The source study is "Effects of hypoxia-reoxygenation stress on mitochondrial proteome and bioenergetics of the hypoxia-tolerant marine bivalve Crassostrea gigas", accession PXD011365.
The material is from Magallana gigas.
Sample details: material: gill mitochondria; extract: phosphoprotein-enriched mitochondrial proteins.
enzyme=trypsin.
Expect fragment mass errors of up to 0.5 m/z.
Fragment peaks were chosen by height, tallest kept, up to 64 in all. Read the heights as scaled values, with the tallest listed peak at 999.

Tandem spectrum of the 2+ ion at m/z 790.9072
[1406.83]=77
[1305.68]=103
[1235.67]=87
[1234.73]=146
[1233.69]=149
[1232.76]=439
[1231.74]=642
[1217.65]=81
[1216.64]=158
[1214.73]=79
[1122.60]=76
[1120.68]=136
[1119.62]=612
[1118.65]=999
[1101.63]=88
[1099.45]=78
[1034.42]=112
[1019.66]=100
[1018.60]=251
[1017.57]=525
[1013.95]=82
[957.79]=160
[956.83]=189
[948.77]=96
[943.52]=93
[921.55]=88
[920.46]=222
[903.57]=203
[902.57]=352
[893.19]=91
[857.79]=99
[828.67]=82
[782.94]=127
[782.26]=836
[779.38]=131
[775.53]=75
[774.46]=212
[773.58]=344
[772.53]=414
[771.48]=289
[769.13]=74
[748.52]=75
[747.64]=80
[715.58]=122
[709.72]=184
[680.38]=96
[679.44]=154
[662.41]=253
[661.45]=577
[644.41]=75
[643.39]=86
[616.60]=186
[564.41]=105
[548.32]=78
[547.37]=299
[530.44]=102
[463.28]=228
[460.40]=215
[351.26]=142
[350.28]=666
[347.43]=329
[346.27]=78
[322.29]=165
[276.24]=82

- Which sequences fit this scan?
  YWITDLQNSIATR [almost certain]

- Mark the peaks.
  y2+ 276.24, a2+ or y6-H2O++ 322.29, y3+ 347.43, b2+ 350.28, b2+ 13C 351.26, y4+ 460.40, b3+ 463.28, y5-NH3+ 530.44, y5+ 547.37, y5+ 13C 548.32, b4+ 564.41, y11++ 616.60, y6-H2O+ 643.39, y6+ 661.45, y6+ 13C 662.41, b5+ 679.44, y12++ 709.72, y7-H2O+ 771.48, p-H2O++ 782.26, y8+ 902.57, y8+ 13C 903.57, b7+ 920.46, b7+ 13C 921.55, y9+ 1017.57, y9+ 13C 1018.60, b8+ 1034.42, y10-NH3+ 1101.63, y10+ 1118.65, y10+ 13C 1119.62, y11-NH3+ 1214.73, b10-H2O+ 1216.64, y11+ 1231.74, y11+ 13C 1232.76, b11+ 1305.68, b12+ 1406.83

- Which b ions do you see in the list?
  b2, b3, b4, b5, b7, b8, b11 and b12.

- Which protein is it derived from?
  Long-chain specific acyl-CoA dehydrogenase, mitochondrial (CGI_10028471, K1RDF6), residues 404 to 416; number of other genes with the same peptide: 2.

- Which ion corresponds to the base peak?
  Peak at m/z 1118.65, assigned y10+: the last 10 residues (TDLQNSIATR), charge 1+.

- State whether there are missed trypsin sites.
  No site was missed.